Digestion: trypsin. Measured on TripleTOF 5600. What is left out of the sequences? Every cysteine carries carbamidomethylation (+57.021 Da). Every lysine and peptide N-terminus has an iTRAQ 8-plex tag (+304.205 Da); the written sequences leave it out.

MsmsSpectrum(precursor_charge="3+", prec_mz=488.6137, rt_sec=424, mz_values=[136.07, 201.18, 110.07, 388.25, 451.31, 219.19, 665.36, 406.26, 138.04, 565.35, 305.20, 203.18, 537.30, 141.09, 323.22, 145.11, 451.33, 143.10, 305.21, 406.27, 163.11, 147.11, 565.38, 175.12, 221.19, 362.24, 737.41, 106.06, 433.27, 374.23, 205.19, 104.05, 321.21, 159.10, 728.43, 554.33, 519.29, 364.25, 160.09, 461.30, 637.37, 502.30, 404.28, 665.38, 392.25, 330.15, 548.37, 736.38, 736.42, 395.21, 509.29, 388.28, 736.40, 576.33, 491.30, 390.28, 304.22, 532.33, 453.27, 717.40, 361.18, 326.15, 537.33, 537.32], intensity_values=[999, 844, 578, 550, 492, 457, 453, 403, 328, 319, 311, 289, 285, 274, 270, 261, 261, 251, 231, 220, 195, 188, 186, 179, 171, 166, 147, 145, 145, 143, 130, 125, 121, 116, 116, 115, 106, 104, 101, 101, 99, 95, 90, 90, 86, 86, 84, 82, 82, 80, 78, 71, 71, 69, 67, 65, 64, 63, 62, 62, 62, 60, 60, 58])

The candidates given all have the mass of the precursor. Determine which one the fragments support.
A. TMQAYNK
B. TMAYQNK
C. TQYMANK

TMQAYNK, listed as A. b and y ions with a match: 7 for A, 4 for B and 3 for C.

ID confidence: 99%
Identified fragments:
451.31,y1
565.35,y2
728.43,y3
406.26,b1
537.30,b2
665.36,b3
736.40,b4
519.29,b2-H2O
509.29,a2
637.37,a3
104.05,imm(M)
136.07,imm(Y)